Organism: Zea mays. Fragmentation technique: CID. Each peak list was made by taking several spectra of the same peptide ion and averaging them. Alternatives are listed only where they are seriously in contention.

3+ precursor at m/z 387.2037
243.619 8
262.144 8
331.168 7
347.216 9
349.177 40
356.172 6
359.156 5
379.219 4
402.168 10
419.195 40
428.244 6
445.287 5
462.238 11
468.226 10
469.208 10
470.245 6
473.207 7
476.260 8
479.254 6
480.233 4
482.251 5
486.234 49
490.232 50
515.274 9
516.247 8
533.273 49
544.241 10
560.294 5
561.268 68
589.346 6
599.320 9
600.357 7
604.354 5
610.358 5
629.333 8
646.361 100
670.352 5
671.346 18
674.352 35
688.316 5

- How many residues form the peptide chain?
  It has 10 residues.

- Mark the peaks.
  262.144 (y2+); 349.177 (y3+); 486.234 (y4+); 243.619 (y4++); 599.320 (y5+); 670.352 (y6+); 419.195 (b3+); 490.232 (b4+); 561.268 (b5+); 674.352 (b6+); 331.168 (y3-H2O+); 468.226 (y4-H2O+); 469.208 (y4-NH3+); 402.168 (b3-NH3+); 473.207 (b4-NH3+); 544.241 (b5-NH3+); 462.238 (a4+); 533.273 (a5+); 646.361 (a6+)

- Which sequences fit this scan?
  RFDAALHSSR
Posterior probability: 0.99
Other contenders: none

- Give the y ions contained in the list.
  y2, y3, y4, y5 and y6.

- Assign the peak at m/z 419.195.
  The peak at m/z 419.195 comes from b3+, that is, the first 3 residues (RFD), charge 1+.

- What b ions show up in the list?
  b3, b4, b5 and b6.